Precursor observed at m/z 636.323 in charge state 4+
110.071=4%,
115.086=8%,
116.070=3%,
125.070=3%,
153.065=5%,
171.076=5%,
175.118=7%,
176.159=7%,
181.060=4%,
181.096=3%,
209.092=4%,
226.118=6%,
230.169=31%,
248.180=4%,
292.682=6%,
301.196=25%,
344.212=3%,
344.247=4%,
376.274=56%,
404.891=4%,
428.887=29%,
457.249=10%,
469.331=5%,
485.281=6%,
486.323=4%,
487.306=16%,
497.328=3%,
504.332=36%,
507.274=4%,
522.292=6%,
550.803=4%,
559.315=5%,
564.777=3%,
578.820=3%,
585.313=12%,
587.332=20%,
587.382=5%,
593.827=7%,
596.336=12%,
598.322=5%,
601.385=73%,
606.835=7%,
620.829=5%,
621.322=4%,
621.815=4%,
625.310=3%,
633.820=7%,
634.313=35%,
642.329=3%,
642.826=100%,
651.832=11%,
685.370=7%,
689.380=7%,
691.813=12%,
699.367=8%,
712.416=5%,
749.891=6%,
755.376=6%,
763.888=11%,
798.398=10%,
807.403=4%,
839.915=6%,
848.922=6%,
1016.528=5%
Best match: [TMT6plex]-RSRPTSEGS[Phospho]DIESTEPQK[TMT6plex] - 90%
Modified residues: a TMT 6/10/11-plex tag on the N-terminus, phosphorylation on S9 and a TMT 6/10/11-plex tag on K18; Calculated monoisotopic mass: 2541.2478 Da; Matched intensity: 57%; Cleavages seen: 6 of 17; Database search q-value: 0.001; Protein: La-related protein 7 (LARP7, Q4G0J3); Position in protein: 253-270; Organism: Homo sapiens; Measured neutral mass: 2541.263 Da
Peaks accounted for: 376.27: y1; 504.33: y2; 601.39: y3; 301.20: y3 2+; 522.29: b7 2+; 550.80: b8 2+; 691.81: b10 2+; 486.32: y2-H2O; 487.31: y2-NH3; 292.68: y3-NH3 2+; 712.42: y4-H2O; 585.31: b9-H3PO4 2+; 642.83: b10-H3PO4 2+; 699.37: b11-H3PO4 2+; 763.89: b12-H3PO4 2+; 807.40: b13-H3PO4 2+; 226.12: int. PQ; 230.17: intact tag

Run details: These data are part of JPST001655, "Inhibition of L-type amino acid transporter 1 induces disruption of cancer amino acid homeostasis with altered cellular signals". This sample is of Homo sapiens origin. The sample: material: biliary tract cancer cells; strain: KKU-055; time: 30 min; extract: Fe(III)-IMAC phosphopeptide enrichment. Enzyme: trypsin. Data were collected on Q Exactive.